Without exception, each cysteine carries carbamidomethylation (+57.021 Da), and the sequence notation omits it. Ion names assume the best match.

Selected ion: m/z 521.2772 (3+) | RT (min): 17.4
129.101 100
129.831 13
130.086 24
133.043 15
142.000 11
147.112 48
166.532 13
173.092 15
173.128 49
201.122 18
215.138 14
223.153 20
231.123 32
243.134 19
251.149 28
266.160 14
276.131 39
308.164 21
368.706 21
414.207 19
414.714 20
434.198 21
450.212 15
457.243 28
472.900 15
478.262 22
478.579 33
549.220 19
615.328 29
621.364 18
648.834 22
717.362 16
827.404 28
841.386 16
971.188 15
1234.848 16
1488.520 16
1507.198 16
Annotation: y1 (147.112), y4 (478.262), y5 (615.328), y5 2+ (308.164), y7 (827.404), y7 2+ (414.207), y11 2+ (648.834), y12 2+ (717.362), y12 3+ (478.579), b2 (266.160), b5 (621.364), y1-H2O (129.101), y1-NH3 (130.086), y4-NH3 2+ (231.123)
Proposed sequence: KHLEINPDHAIM[Oxidation]K
Certainty: 0.99
Formula: C68H112N20O20S
Monoisotopic mass: 1560.8082 Da
Measured neutral mass: 1560.810 Da
Stretches of unproven order: L3-I5, P7-D8, A10-M12

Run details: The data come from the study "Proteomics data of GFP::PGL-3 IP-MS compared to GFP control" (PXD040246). Material from Caenorhabditis elegans was analysed. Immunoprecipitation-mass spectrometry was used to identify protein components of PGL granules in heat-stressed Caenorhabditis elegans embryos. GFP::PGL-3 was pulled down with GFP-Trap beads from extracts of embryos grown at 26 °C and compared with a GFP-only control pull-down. Sample details: material: embryos; treatment: heat stress (26 °C); extract: GFP-Trap immunoprecipitation. enzyme=trypsin. Instrument = Orbitrap Exploris 480; fragmentation = HCD.